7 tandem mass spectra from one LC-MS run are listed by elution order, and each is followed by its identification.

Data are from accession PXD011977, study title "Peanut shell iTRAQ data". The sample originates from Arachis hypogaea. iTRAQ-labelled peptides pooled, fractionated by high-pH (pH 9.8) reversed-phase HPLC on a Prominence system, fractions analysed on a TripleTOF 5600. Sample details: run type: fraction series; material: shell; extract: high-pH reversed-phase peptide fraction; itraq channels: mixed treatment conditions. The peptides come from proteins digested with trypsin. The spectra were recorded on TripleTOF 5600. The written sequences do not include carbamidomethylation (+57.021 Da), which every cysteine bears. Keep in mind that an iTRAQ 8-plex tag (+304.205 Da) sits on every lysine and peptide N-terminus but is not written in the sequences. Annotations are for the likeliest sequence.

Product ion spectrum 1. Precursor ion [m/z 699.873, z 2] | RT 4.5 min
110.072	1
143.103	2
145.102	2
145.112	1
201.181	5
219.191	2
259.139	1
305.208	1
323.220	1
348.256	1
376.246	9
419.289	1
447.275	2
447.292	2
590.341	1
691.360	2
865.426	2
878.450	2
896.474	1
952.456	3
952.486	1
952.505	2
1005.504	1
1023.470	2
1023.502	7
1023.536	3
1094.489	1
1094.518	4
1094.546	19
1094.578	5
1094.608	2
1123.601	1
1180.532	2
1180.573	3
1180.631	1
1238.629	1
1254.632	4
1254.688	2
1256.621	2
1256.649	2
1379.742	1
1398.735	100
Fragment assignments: 259.14 y2-17, 305.21 whole tag, 348.26 a1, 376.25 b1, 419.29 a2, 447.29 b2, 691.36 y6, 865.43 y8, 878.45 b7-18, 896.47 b7, 952.46 y9, 1005.50 y10-18, 1023.50 y10, 1123.60 b9, 1398.74 parent
Suggested sequence: AASSSTSLNTR
Match probability: 0.99
Calculated monoisotopic mass: 1397.7417 Da
Bonds covered: 6 of 10
Source protein: HTH cro/C1-type domain-containing protein (Ahy_A07g037241, A0A445CI67)
Position in protein: 55-65

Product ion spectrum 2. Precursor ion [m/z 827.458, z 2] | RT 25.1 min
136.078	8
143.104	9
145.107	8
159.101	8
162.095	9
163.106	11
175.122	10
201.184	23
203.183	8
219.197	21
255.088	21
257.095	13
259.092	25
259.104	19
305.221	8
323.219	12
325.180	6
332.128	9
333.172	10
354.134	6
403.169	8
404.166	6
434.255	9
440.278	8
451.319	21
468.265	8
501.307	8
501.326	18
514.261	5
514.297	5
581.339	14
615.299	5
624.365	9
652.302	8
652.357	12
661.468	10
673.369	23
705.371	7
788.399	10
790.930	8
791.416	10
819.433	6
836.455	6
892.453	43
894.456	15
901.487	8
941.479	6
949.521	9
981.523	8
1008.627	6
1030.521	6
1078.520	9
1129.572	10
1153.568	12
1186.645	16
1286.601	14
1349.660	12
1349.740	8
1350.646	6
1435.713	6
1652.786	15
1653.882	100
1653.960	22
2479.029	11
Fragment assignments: 136.08 immonium Y, 440.28 a1, 501.31 y5, 624.37 b3, 673.37 y7, 788.40 y8, 901.49 y9, 981.52 b6, 1030.52 y10, 1129.57 y11, 1153.57 b8, 1653.88 parent
Suggested sequence: YGVELDGDGLGVR
Match probability: 0.90
Calculated monoisotopic mass: 1652.8677 Da
Bonds covered: 6 of 12

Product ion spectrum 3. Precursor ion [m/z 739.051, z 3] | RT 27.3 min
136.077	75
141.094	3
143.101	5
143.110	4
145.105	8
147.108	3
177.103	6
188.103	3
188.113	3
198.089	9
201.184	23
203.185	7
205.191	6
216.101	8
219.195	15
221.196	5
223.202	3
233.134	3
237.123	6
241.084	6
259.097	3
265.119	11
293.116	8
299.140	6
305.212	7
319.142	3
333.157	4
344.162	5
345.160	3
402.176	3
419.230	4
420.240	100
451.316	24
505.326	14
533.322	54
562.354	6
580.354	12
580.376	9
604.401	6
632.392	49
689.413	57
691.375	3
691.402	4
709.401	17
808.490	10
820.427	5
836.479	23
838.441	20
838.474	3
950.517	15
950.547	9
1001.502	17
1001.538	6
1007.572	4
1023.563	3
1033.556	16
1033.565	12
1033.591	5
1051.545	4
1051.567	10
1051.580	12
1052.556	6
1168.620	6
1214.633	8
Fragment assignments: 136.08 immonium Y, 237.12 internal TY-28, 265.12 internal TY, 305.21 whole tag, 420.24 b1, 451.32 y1, 505.33 a2, 533.32 b2, 562.35 y2-18, 580.35 y2, 604.40 a3, 632.39 b3, 689.41 b4, 709.40 y3, 820.43 y4-18, 836.48 b5, 838.44 y4, 950.52 b6, 1001.50 y5, 1033.57 b7-18, 1051.57 b7, 1214.63 b8
Suggested sequence: DIVGFNTYYEEEK
Match probability: 0.99
Calculated monoisotopic mass: 2214.1306 Da
Bonds covered: 12 of 12
Source protein: Uncharacterized protein (Ahy_A04g017068, A0A445D9V5)
Position in protein: 357-369

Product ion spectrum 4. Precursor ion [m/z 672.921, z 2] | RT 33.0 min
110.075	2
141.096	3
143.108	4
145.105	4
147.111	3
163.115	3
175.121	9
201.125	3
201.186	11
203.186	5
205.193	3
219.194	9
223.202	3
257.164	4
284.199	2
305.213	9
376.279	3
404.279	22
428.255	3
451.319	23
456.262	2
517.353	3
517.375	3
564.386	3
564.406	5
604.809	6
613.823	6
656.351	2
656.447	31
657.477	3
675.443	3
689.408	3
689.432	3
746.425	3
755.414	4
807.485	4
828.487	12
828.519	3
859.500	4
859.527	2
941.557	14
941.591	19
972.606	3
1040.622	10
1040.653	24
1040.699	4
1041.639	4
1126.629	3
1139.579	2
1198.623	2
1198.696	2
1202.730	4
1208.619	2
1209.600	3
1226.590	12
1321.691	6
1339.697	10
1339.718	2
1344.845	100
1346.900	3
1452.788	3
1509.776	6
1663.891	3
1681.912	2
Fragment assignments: 175.12 y1, 257.16 y2-17, 284.20 internal GLL, 305.21 whole tag, 376.28 a1, 404.28 b1, 517.38 b2, 656.45 y6, 689.41 b4, 746.43 b5, 828.49 y8, 859.53 b6, 941.59 y9, 972.61 b7
Suggested sequence: VLGDGLLVVR
Match probability: 0.99
Calculated monoisotopic mass: 1343.8443 Da
Bonds covered: 7 of 9

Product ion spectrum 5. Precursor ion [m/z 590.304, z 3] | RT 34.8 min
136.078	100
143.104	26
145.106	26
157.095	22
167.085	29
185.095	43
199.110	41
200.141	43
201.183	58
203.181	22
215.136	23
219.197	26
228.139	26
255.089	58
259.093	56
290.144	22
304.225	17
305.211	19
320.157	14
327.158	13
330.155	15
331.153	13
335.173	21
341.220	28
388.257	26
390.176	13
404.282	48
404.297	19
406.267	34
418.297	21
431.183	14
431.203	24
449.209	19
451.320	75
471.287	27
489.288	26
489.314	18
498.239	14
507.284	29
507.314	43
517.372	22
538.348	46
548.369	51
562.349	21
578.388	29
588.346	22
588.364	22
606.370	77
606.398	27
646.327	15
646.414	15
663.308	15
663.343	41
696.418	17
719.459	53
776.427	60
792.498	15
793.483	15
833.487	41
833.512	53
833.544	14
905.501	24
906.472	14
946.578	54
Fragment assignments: 136.08 immonium Y, 305.21 whole tag, 341.22 internal INL, 406.27 b1, 449.21 internal PSYT, 489.29 b2-18, 507.31 b2, 578.39 a3, 588.36 b3-18, 606.37 b3, 719.46 b4, 833.51 b5, 946.58 b6
Suggested sequence: TTVINLPAPSYTMG
Match probability: 0.90
Calculated monoisotopic mass: 1767.9384 Da
Bonds covered: 6 of 13

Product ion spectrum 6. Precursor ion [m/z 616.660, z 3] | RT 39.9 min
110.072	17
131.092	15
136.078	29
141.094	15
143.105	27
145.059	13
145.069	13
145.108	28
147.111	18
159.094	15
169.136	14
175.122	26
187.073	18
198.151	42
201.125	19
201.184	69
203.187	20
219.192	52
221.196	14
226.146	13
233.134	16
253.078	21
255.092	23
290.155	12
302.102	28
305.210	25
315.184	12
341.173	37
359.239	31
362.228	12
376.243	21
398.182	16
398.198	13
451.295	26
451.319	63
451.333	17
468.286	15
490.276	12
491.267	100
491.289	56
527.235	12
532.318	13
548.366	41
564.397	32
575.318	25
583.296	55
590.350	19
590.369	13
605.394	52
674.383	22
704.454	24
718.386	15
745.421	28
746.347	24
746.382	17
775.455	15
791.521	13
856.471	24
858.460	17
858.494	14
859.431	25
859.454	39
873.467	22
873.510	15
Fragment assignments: 175.12 y1, 305.21 whole tag, 359.24 y3, 376.24 b1, 491.27 b2, 575.32 y5, 590.35 b3, 674.38 y6, 745.42 y7, 858.46 b6-18, 859.45 b6-17, 873.47 y8
Suggested sequence: ADVQGTVQAVTDALR
Match probability: 0.99
Calculated monoisotopic mass: 1847.0055 Da
Bonds covered: 9 of 14

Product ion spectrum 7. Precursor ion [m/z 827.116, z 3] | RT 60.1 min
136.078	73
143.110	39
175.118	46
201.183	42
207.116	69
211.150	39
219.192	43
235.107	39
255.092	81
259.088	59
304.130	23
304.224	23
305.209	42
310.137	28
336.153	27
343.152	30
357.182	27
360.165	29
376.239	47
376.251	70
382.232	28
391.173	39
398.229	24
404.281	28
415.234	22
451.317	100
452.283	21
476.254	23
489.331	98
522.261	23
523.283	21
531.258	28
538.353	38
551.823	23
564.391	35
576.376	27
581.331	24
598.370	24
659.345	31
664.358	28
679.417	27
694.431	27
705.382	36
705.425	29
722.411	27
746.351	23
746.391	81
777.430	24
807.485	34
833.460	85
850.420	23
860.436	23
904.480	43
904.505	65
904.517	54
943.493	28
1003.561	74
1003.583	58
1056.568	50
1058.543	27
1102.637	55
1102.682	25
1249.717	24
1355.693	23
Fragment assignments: 136.08 immonium Y, 336.15 y3-18, 376.25 b1, 476.25 internal FLQS, 489.33 b2, 576.38 b3, 833.46 b5, 904.51 b6, 1003.58 b7, 1102.64 b8, 1249.72 b9
Suggested sequence: AISEQAVVFLQSYANSISFT
Match probability: 0.90
Calculated monoisotopic mass: 2478.2949 Da
Bonds covered: 8 of 19
Source protein: MICOS complex subunit MIC60 (Ahy_B03g063449, A0A444ZX73)
Position in protein: 621-640